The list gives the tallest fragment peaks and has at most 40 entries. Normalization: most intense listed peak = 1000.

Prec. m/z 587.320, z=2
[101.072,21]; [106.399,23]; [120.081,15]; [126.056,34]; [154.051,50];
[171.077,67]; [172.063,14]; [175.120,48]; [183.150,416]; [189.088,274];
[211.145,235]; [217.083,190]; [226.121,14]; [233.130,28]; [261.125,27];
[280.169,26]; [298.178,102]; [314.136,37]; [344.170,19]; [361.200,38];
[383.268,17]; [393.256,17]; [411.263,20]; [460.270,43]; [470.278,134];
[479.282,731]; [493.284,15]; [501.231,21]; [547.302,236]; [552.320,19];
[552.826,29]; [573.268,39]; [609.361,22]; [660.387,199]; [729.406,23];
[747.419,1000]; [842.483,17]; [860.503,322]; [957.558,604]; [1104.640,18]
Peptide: SEPLSLSVWR
Estimated confidence: very high
Competing matches: none close
Formula: C53H84N14O16 | Matched intensity: 90% | Measured neutral mass: 1172.625 Da | Stretches of unproven order: S1-E2
Matched peaks: y1+ at 175.120, y2+ at 361.200, y3+ at 460.270, y4+ at 547.302, y5+ at 660.387, y6+ at 747.419, y7+ at 860.503, y8+ at 957.558, y8++ at 479.282, b2+ at 217.083, b3+ at 314.136, y2-NH3+ at 344.170, y6-H2O+ at 729.406, y8-H2O++ at 470.278, a2+ at 189.088, internal-PL-CO at 183.150, internal-PL at 211.145, internal-PLS-H2O at 280.169, internal-PLS at 298.178, internal-PLSL at 411.263

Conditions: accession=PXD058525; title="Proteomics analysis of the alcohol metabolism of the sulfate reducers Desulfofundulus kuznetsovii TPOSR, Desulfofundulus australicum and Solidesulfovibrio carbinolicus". Conditions of this sample: material: cells; genotype: wild type; treatment: electron donor: ethanol; dose: 20 mM; medium: sulfate basal medium with cobalt and vitamin B12; time: mid-exponential phase. Peptides were produced with trypsin as the protease. Spectra were recorded on Orbitrap Exploris 480 using HCD fragmentation.